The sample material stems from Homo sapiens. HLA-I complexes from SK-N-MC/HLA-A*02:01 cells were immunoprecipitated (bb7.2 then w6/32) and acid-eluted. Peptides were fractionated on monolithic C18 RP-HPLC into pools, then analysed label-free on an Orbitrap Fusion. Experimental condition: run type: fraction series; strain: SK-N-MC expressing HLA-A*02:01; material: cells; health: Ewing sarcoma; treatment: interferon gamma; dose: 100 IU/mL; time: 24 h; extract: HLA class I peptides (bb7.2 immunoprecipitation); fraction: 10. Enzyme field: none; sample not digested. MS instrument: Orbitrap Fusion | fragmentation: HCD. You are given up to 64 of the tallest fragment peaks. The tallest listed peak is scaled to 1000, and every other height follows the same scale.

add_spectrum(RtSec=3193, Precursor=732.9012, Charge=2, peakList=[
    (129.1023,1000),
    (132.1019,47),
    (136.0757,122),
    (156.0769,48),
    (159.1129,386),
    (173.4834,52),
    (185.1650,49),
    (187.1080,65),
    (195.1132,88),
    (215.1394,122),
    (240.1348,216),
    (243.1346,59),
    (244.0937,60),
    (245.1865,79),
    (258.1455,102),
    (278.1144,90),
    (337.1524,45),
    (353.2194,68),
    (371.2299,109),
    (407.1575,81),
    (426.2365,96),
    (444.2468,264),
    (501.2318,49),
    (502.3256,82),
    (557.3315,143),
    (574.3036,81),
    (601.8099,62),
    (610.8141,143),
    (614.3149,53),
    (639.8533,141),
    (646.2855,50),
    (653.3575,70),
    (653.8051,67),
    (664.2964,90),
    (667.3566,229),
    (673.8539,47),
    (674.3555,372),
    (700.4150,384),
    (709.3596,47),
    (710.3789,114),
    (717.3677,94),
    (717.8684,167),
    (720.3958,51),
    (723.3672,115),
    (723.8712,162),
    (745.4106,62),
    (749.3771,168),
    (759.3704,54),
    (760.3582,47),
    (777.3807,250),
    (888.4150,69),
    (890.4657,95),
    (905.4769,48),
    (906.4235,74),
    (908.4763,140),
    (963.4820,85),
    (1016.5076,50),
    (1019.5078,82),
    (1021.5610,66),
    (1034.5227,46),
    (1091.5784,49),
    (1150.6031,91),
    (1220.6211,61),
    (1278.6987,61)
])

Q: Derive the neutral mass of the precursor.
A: (m/z − 1.00728) × 2 = 1463.788 Da.

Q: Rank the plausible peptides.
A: SVKEIYNEKELL
Match probability: 99%

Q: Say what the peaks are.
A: {"y1": 132.10, "Y immonium": 136.08, "a2": 159.11, "b2": 187.11, "y2": 245.19, "int. KEI-H2O": 353.22, "int. KEI": 371.23, "int. YNE": 407.16, "b4-H2O": 426.24, "b4": 444.25, "int. NEKE": 501.23, "y4": 502.33, "b5": 557.33, "b10-H2O 2+": 601.81, "b10 2+": 610.81, "y10 2+": 639.85, "b11 2+": 667.36, "b6": 720.40, "y6": 745.41, "y7-H2O": 890.47, "y7": 908.48, "b8": 963.48, "y8": 1021.56, "b9": 1091.58, "y9": 1150.60, "b10": 1220.62, "y10": 1278.70}

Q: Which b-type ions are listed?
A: b2, b4, b5, b6, b8, b9, b10 and b11.